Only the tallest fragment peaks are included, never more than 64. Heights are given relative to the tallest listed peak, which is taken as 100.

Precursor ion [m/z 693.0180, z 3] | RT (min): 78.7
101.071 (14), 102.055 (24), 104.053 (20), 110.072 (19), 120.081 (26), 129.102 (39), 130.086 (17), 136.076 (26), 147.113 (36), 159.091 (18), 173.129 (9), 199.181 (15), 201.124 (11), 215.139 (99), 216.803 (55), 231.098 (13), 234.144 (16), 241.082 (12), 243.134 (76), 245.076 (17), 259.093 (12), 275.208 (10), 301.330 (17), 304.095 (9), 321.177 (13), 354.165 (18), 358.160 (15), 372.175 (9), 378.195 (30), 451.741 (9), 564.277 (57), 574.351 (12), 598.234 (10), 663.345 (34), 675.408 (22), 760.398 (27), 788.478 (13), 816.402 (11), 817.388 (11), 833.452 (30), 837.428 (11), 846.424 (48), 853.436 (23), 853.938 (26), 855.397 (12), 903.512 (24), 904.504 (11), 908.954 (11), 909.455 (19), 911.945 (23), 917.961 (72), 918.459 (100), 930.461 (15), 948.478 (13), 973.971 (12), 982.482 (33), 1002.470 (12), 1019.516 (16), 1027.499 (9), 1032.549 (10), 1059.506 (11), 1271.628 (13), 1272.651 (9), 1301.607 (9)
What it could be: {"LEECVRSIQADGLVWGSSK": "confident"}
Mods: none | Formula: C89H145N25O30S | Matched intensity: 64% | Cleavages seen: 15 of 18 | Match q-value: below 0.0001 | Order taken from the database: C4-S7
Peak identities:
| m/z | ion |
|---|---|
| 147.113 | y1 |
| 234.144 | y2 |
| 321.177 | y3 |
| 378.195 | y4 |
| 564.277 | y5 |
| 663.345 | y6 |
| 833.452 | y8 |
| 948.478 | y9 |
| 1019.516 | y10 |
| 853.436 | y16^2 |
| 917.961 | y17^2 |
| 982.482 | y18^2 |
| 243.134 | b2 |
| 372.175 | b3 |
| 817.388 | b7 |
| 930.461 | b8 |
| 1301.607 | b12 |
| 129.102 | y1-18 |
| 130.086 | y1-17 |
| 908.954 | y17-18^2 |
| 909.455 | y17-17^2 |
| 973.971 | y18-17^2 |
| 354.165 | b3-18 |
| 215.139 | a2 |
| 173.129 | int SI-28 |
| 201.124 | int SI |
| 231.098 | int EE-28 |
| 241.082 | int EE-18 |
| 259.093 | int EE |
| 101.071 | immonium Q |
| 102.055 | immonium E |
| 159.091 | immonium W |
| 853.938 | y16^2 isotope |
| 918.459 | y17^2 isotope |

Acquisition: The sample analysed here came from Mus musculus. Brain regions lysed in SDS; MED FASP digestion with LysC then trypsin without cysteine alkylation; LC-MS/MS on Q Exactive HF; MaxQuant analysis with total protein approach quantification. The sample: strain: C57BL/10J; extract: SDS lysate, MED FASP LysC and trypsin digest. Protease for the digest: trypsin. The spectra come from Q Exactive HF, and fragmentation was by HCD.